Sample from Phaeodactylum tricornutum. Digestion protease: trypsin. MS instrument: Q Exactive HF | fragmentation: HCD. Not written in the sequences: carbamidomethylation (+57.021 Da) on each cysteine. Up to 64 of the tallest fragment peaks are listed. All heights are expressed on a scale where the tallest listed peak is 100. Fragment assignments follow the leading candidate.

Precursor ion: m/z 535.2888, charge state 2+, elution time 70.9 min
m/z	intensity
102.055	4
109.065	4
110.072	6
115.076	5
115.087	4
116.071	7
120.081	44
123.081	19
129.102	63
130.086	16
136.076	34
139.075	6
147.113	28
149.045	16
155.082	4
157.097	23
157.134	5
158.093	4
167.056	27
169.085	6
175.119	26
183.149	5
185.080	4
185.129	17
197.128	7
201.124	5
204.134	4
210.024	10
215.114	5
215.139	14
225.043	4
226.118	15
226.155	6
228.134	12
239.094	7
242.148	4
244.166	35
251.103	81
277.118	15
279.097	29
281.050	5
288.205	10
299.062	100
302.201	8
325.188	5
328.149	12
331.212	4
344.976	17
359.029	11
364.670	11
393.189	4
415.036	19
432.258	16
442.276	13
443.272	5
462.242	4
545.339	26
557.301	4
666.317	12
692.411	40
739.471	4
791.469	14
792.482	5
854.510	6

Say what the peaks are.
  175.119 y1
  331.212 y3
  432.258 y4
  545.339 y5
  692.411 y6
  791.469 y7
  279.097 b2
  158.093 y1-17
  215.114 y2-17
  251.103 a2
  120.081 imm. F
  136.076 imm. Y

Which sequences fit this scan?
DYVFLTVGR (0.99)